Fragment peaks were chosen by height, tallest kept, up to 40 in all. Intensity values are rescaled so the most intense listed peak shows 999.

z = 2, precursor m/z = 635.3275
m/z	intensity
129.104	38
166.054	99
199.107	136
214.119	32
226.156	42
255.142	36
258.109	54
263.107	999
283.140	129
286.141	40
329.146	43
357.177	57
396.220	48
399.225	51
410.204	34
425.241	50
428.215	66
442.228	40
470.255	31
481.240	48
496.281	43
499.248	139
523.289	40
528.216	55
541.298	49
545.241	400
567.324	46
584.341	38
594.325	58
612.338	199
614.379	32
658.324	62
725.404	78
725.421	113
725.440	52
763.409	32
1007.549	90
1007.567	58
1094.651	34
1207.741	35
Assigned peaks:
263.107 → y2
545.241 → y5
612.338 → b7
199.107 → y2-CH4SO
283.140 → internal PGQ
725.421 → b8
166.054 → y1
1007.549 → b11
658.324 → y6
594.325 → b7-H2O
357.177 → internal GLDA
528.216 → y5-NH3
258.109 → internal DAA
399.225 → b4
541.298 → b6
481.240 → y5-CH4SO
329.146 → internal DAAA
523.289 → b6-H2O
286.141 → internal GLD
584.341 → a7
214.119 → internal AAA
Peptide call: IGLDAAALPGQPM[+15.9949]
Certainty: 0.99
Elemental formula: C55H92N14O18S | Theoretical neutral mass: 1268.6435 Da | Explained intensity: 75% | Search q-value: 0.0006 | Organism: Homo sapiens | Observed mass: 1268.640 Da

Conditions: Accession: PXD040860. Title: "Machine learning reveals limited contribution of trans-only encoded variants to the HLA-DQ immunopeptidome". In terms of species, the sample is from Homo sapiens. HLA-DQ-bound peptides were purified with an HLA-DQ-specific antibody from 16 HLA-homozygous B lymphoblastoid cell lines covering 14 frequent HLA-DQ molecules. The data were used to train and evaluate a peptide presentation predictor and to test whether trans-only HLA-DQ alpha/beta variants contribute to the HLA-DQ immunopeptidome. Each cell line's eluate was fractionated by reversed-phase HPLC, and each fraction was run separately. Conditions of this sample: run type: fraction series; strain: IHW09090; material: HLA-homozygous B lymphoblastoid cells; medium: RPMI with 15% fetal bovine serum and sodium pyruvate; extract: HLA-DQ-bound peptides (SPVL3 antibody affinity eluate); fraction: RP-HPLC fraction 23. Enzyme: none (no digestion step). Instrument for these spectra: TripleTOF 5600.